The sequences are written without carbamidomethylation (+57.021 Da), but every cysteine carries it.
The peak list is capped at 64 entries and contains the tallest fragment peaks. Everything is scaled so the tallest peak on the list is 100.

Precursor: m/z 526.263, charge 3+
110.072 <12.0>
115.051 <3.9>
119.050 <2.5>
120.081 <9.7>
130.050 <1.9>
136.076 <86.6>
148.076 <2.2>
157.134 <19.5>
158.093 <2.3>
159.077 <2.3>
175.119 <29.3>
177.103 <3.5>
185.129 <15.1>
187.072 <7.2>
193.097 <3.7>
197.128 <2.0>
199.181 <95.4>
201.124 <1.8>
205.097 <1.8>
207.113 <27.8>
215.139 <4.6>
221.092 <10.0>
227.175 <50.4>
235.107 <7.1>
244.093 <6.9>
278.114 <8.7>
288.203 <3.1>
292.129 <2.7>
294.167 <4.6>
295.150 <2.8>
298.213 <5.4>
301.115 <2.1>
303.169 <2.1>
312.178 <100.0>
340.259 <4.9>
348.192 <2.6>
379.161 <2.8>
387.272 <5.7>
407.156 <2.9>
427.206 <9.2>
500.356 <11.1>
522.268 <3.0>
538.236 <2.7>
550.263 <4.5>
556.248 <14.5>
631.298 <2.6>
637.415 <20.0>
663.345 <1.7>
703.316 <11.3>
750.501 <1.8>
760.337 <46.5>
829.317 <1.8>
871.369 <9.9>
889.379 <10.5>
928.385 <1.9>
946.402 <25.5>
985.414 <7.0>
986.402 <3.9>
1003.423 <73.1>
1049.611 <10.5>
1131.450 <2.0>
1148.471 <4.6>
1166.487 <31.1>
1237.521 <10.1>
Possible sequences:
1. LLLAYGGEGFEDHR | confident, 99%
Matched intensity: 90%
Backbone bonds with an ion: 12 of 13
Peak annotations:
- immonium H, 110.072
- internal GG, 115.051
- immonium F, 120.081
- immonium Y, 136.076
- internal LA-CO, 157.134
- y1-NH3, 158.093
- internal GE-CO, 159.077
- y1, 175.119
- internal GF-CO, 177.103
- internal LA, 185.129
- internal GE, 187.072
- internal YG-CO, 193.097
- a2, 199.181
- internal GF, 205.097
- internal AY-CO, 207.113
- internal YG, 221.092
- b2, 227.175
- internal AY, 235.107
- internal GGE, 244.093
- internal YGG, 278.114
- internal AYG, 292.129
- y2-H2O, 294.167
- y2-NH3, 295.150
- internal LLA, 298.213
- internal GGEG, 301.115
- y2, 312.178
- b3, 340.259
- internal LAY, 348.192
- internal YGGE, 407.156
- y3, 427.206
- y4-H2O, 538.236
- y4, 556.248
- y5, 703.316
- y6, 760.337
- y7-H2O, 871.369
- y7, 889.379
- y8-H2O, 928.385
- y8, 946.402
- y9-H2O, 985.414
- y9-NH3, 986.402
- y9, 1003.423
- y10-H2O, 1148.471
- y10, 1166.487
- y11, 1237.521

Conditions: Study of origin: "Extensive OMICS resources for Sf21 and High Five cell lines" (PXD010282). The study's record names Spodoptera frugiperda and Trichoplusia ni. Experimental condition: strain: Sf21; material: cells; extract: tryptic peptides, high pH reversed-phase prefractionated; method: MaxQuant Andromeda peak list, HCD FTMS. Enzyme: trypsin. The software merged each recognised isotope cluster into one peak at charge 1.